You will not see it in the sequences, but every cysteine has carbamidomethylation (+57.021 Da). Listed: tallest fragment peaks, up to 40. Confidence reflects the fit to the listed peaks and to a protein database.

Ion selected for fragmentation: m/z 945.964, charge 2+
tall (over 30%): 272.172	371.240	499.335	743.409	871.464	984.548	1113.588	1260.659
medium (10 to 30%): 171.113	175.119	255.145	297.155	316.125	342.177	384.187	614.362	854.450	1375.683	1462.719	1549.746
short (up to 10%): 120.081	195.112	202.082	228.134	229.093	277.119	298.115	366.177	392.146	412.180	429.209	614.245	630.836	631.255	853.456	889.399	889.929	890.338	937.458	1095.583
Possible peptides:
#1 LGGNSSDFEIQEDKVPR	almost certain
Modified residues: none
Chemical formula: C80H127N23O30
Theoretical neutral mass: 1889.9119 Da
Backbone bonds with an ion: 15 of 16
Neutral mass: 1889.913 Da
Order not shown by the fragments: L1-G2
Peaks accounted for: 175.12 -> y1+ | 272.17 -> y2+ | 371.24 -> y3+ | 499.34 -> y4+ | 614.36 -> y5+ | 743.41 -> y6+ | 871.46 -> y7+ | 984.55 -> y8+ | 1113.59 -> y9+ | 1260.66 -> y10+ | 630.84 -> y10++ | 1375.68 -> y11+ | 1462.72 -> y12+ | 1549.75 -> y13+ | 171.11 -> b2+ | 228.13 -> b3+ | 342.18 -> b4+ | 429.21 -> b5+ | 255.15 -> y2-NH3+ | 853.46 -> y7-H2O+ | 1095.58 -> y9-H2O+ | 412.18 -> b5-NH3+ | 614.25 -> b7-NH3+ | 937.46 -> precursor-NH3++ | 202.08 -> int(NS) | 229.09 -> int(GGN) | 277.12 -> int(FE) | 316.13 -> int(GGNS) | 392.15 -> int(DFE) | 120.08 -> imm F

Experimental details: Sample details: run type: standard. Fragment ions were generated by HCD. Material: synthetic peptides.